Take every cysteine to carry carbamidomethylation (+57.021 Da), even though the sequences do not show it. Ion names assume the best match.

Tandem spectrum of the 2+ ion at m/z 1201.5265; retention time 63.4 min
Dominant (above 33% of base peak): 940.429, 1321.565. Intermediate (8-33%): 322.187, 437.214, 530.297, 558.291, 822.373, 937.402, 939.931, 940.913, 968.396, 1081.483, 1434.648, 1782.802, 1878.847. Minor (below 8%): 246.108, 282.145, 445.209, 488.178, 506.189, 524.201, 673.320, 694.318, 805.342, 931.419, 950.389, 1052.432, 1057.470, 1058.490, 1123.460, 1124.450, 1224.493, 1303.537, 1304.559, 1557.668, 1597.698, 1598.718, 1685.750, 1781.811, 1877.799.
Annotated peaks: 246.108 (b3+), 282.145 (int. PPS), 322.187 (y2+), 437.214 (y3+), 445.209 (int. PPSY), 506.189 (b5-H2O+), 524.201 (b5+), 558.291 (int. PPSYL), 694.318 (y6+), 805.342 (b8+), 822.373 (y8+), 931.419 (y18-NH3++), 937.402 (y9+), 939.931 (y18++), 950.389 (b9-H2O+), 968.396 (b9+), 1052.432 (y10+), 1081.483 (b10+), 1123.460 (y11+), 1224.493 (y12+), 1303.537 (y13-H2O+), 1321.565 (y13+), 1434.648 (y14+), 1597.698 (y15+), 1781.811 (y17+), 1878.847 (y18+)
Shortlist:
* SGTYDPPSYLPTADDGAAADDFR (0.99)
Mods: none; Chemical formula: C104H148N26O40; Bonds covered: 14 of 22; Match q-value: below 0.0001; Taxon: Sordaria macrospora; Observed mass: 2401.038 Da; Order taken from the database: S1-T3, Y4-D5, P7-S8, G16-A17, A18-D20, F22-R23

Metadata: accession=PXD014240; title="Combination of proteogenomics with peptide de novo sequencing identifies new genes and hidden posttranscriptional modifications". Organism(s): Sordaria macrospora. Conditions of this sample: strain: R19027 (wild type); genotype: wild type; genome: PRJNA391581; material: mycelium; time: 7 days; medium: BMM liquid medium; method: trypsin digestion, pH 8. Digest: trypsin.